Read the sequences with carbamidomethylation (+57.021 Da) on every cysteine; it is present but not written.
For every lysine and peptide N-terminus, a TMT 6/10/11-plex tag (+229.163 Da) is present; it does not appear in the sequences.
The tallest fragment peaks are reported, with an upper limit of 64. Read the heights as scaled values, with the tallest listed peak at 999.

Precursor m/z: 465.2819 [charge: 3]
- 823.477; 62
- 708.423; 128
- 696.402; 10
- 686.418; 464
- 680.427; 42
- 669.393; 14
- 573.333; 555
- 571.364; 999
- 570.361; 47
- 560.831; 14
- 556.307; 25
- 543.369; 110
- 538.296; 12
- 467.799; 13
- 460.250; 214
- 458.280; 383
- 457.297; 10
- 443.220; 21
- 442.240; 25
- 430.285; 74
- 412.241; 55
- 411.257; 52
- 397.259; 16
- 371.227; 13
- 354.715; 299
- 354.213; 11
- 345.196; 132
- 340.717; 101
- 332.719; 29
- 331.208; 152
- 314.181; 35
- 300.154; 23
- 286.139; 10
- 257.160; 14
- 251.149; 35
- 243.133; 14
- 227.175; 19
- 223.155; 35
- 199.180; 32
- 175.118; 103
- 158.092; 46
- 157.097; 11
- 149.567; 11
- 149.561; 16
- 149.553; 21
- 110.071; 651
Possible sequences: {"DLLHLLEGVR": "99%"}
Mods: only the fixed ones; Elemental formula: C60[13C]4H109N16[15N]O17; Theoretical neutral mass: 1392.8292 Da; Bonds covered: 9 of 9; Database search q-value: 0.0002; Organism: Chaetomium thermophilum
Assignments:
175.118  y1
331.208  y3
460.250  y4
573.333  y5
686.418  y6
823.477  y7
412.241  y7++
345.196  b1
458.280  b2
571.364  b3
708.423  b4
354.715  b4++
411.257  b5++
467.799  b6++
560.831  b8++
158.092  y1-NH3
257.160  y2-NH3
314.181  y3-NH3
442.240  y4-H2O
443.220  y4-NH3
556.307  y5-NH3
669.393  y6-NH3
430.285  a2
543.369  a3
680.427  a4
157.097  internal GV
199.180  internal LL-CO
223.155  internal LH-CO
227.175  internal LL
243.133  internal LE
251.149  internal LH
286.139  internal EGV
300.154  internal LEG
110.071  immonium H

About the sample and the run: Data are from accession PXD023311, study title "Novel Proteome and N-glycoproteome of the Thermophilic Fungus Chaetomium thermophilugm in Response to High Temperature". Taxon: Thermochaetoides thermophila. Conditions of this sample: strain: CGMCC 3.17990; material: mycelium; medium: CCM medium; time: 3 days growth; temperature: 30, 50 and 55 °C mixed in one TMT set; fraction: 14. Proteins were cut into peptides with trypsin. Instrument used: Q Exactive Plus. Fragmentation used: HCD.